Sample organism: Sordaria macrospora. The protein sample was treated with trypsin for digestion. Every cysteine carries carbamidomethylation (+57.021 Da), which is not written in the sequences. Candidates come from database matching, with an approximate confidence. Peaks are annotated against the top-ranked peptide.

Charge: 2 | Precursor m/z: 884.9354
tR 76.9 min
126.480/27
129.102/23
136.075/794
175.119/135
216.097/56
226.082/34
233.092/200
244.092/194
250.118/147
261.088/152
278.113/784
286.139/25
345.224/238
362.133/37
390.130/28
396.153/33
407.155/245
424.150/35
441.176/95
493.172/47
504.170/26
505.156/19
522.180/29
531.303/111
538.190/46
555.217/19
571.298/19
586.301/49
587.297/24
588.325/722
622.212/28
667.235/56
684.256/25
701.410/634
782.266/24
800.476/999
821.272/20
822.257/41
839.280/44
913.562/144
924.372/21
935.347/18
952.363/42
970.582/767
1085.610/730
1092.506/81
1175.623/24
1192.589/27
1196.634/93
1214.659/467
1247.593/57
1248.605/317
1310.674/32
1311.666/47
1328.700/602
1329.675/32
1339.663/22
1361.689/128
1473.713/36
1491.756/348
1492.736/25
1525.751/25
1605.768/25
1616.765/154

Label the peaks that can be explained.
175.12 = y1 +R; 345.22 = y3 +GL; 531.30 = y4 +W; 588.33 = y5 +G; 701.41 = y6 +L; 800.48 = y7 +V; 913.56 = y8 +I; 970.58 = y9 +G; 1085.61 = y10 +D; 1214.66 = y11 +E; 1328.70 = y12 +N; 1491.76 = y13 +Y; 278.11 = b2 +YN; 441.18 = b3 +Y; 555.22 = b4 +N; 684.26 = b5 +E; 571.30 = y5-NH3; 1196.63 = y11-H2O; 1310.67 = y12-H2O; 1311.67 = y12-NH3; 261.09 = b2-NH3; 424.15 = b3-NH3; 538.19 = b4-NH3; 667.24 = b5-NH3; 782.27 = b6-NH3; 839.28 = b7-NH3; 952.36 = b8-NH3; 250.12 = a2; 216.10 = int NE-CO; 226.08 = int NE-H2O; 244.09 = int NE; 286.14 = int DGI; 407.16 = int YNE; 522.18 = int YNED; 136.08 = immonium Y

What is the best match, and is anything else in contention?
YNYNEDGIVLGWGLR
Estimated confidence: 99%
Close rivals: n/a